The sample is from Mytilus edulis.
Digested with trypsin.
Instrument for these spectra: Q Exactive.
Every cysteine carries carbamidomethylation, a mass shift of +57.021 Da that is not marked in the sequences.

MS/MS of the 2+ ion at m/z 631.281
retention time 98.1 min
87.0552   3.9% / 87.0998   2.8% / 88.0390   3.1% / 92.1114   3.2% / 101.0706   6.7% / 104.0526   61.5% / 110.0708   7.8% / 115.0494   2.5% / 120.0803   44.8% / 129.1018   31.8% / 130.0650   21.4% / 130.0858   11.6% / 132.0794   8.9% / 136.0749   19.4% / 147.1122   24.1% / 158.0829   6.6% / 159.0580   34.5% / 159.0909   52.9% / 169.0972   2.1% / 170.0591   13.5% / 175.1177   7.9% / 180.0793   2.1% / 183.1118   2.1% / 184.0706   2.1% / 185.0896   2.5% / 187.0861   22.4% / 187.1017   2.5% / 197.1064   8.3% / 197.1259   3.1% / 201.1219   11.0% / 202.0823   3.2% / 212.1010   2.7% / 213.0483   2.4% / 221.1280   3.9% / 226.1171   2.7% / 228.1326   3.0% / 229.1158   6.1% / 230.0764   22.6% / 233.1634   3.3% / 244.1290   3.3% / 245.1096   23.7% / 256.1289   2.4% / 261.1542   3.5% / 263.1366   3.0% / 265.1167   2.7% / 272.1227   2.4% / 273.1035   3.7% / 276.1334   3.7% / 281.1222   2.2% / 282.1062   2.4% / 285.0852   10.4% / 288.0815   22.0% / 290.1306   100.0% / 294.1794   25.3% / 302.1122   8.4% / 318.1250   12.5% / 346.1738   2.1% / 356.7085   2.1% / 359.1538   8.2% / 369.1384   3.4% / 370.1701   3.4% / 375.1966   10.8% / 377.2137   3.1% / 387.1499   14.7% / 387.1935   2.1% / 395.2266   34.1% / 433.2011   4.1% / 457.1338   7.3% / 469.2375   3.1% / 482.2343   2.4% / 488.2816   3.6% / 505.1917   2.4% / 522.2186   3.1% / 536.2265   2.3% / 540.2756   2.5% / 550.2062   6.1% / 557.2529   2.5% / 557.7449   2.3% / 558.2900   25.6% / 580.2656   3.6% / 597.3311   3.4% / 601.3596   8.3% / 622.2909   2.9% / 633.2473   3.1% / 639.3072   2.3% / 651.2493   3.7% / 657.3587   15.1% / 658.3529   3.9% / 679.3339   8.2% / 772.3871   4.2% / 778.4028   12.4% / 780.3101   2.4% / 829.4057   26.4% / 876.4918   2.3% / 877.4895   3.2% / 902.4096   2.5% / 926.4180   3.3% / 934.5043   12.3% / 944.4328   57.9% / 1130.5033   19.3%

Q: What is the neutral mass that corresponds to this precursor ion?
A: The neutral mass is 1260.547 Da, from (m/z − 1.00728) × 2.

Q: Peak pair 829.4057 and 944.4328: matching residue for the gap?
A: Observed difference: 115.0271. Matching residue: aspartate (D). Residue mass: 115.0269.

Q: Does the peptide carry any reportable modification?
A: No reportable modification.

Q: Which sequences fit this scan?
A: MWDGDVYTFK
Confidence: almost certain, 99%
Runners-up: none

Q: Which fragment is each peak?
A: 147.1122 -> y1, 294.1794 -> y2, 395.2266 -> y3, 558.2900 -> y4, 657.3587 -> y5, 772.3871 -> y6, 829.4057 -> y7, 944.4328 -> y8, 1130.5033 -> y9, 318.1250 -> b2, 129.1018 -> y1-H2O, 130.0858 -> y1-NH3, 377.2137 -> y3-H2O, 540.2756 -> y4-H2O, 926.4180 -> y8-H2O, 290.1306 -> a2, 263.1366 -> VY internal, 265.1167 -> YT internal, 272.1227 -> GDV internal, 288.0815 -> DGD internal, 302.1122 -> WD internal, 387.1499 -> DGDV internal, 88.0390 -> Imm-D, 104.0526 -> Imm-M, 120.0803 -> Imm-F, 136.0749 -> Imm-Y, 159.0909 -> Imm-W
Probably co-isolated: NPSAVSTLNQFQLLNNK (3+), giving 212.1010 -> b2, 261.1542 -> y2, 370.1701 -> b4, 375.1966 -> y3, 469.2375 -> b5, 488.2816 -> y4, 876.4918 -> y7